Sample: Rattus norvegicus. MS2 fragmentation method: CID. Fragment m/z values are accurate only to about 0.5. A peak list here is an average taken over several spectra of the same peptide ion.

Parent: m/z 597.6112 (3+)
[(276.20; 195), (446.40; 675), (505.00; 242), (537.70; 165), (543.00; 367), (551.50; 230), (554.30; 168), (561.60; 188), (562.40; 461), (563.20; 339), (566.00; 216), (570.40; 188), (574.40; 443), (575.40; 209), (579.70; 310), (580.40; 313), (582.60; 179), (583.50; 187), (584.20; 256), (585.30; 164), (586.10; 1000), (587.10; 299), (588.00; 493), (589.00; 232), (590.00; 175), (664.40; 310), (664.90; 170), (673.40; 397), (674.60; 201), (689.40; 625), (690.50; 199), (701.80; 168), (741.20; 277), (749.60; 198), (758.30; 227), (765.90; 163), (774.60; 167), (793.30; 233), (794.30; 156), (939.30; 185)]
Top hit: LEEHEAETYDQGLTR
Certainty: secure
Other possibilities: none found
Theoretical neutral mass: 1789.8119 Da; Cleavages seen: 5 of 14; Order not fixed by the main ion series: L1-T8, G12-L13, T14-R15
Ions assigned:
ion	m/z
y2	276.20
y4	446.40
y5	574.40
y6	689.40
b8	939.30
b11^2	673.40
b13^2	758.30
b9-18^2	543.00
b11-18^2	664.40
b13-18^2	749.60
y5 iso1	575.40
y6 iso1	690.50